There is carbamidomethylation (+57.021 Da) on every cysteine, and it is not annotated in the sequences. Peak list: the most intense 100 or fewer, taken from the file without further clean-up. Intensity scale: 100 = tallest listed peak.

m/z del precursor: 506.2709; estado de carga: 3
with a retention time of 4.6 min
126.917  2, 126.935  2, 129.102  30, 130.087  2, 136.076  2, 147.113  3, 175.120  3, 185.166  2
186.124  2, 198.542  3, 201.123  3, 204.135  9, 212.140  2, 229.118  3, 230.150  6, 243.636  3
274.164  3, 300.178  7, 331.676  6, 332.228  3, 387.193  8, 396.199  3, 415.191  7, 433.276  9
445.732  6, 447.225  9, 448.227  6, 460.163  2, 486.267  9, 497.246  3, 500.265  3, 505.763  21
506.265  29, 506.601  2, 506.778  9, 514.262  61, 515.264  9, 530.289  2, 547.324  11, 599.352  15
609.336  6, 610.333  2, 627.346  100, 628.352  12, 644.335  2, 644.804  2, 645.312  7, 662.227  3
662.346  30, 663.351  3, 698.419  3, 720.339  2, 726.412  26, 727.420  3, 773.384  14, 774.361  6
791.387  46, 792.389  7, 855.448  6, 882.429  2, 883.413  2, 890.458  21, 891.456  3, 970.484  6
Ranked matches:
1. EREVIVEDNTKGK - secure, 99%
Mods: none | Chemical formula: C63H109N19O24 | Calculated mass: 1515.7893 Da | Cleavages seen: 10 of 12 | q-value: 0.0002 | Order not shown by the fragments: E1-E3
Ions assigned:
m/z 147.113: y1+
m/z 204.135: y2+
m/z 332.228: y3+
m/z 433.276: y4+
m/z 547.324: y5+
m/z 274.164: y5++
m/z 662.346: y6+
m/z 331.676: y6++
m/z 791.387: y7+
m/z 396.199: y7++
m/z 890.458: y8+
m/z 445.732: y8++
m/z 415.191: b3+
m/z 514.262: b4+
m/z 627.346: b5+
m/z 726.412: b6+
m/z 855.448: b7+
m/z 970.484: b8+
m/z 129.102: y1-H2O+
m/z 130.087: y1-NH3+
m/z 186.124: y2-H2O+
m/z 530.289: y5-NH3+
m/z 644.335: y6-H2O+
m/z 645.312: y6-NH3+
m/z 773.384: y7-H2O+
m/z 774.361: y7-NH3+
m/z 609.336: b5-H2O+
m/z 387.193: a3+
m/z 486.267: a4+
m/z 599.352: a5+
m/z 698.419: a6+
m/z 500.265: prec-H2O+++
m/z 201.123: int EV-CO
m/z 212.140: int TK-H2O
m/z 229.118: int EV
m/z 230.150: int TK
m/z 515.264: b4+ isotope
m/z 628.352: b5+ isotope
m/z 663.351: y6+ isotope
m/z 727.420: b6+ isotope
m/z 792.389: y7+ isotope
m/z 891.456: y8+ isotope

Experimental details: Proteins were cut into peptides with trypsin. Tandem mass spectra were obtained by HCD.